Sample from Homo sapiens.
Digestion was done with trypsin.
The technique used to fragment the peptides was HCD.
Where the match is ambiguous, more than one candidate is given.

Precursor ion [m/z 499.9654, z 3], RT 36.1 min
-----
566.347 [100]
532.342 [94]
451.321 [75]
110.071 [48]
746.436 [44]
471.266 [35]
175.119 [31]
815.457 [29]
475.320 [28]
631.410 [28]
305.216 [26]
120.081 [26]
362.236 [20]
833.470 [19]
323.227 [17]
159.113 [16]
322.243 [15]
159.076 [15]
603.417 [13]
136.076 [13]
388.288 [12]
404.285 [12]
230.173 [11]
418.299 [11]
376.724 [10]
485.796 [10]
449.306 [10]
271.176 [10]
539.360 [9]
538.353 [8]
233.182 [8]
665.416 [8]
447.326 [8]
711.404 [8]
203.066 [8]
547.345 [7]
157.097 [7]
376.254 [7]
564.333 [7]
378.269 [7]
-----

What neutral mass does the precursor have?
Take the m/z, subtract 1.00728, multiply what remains by 3, and you get 1496.874 Da.

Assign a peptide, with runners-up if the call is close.
* (+304.21)-GLGVDSVDK(+304.21) - 99%

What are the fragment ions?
{"y1": 451.321, "y2": 566.347, "y3": 665.416, "y4++": 376.724, "b1": 362.236, "b2": 475.320, "b3": 532.342, "b4": 631.410, "b5": 746.436, "b6": 833.470, "b6-H2O": 815.457, "a2": 447.326, "a4": 603.417, "internal-GV": 157.097, "internal-DS": 203.066, "tag ion": 305.216}

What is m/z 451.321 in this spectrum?
That peak, m/z 451.321, is y1: the last residue (K), charge 1+.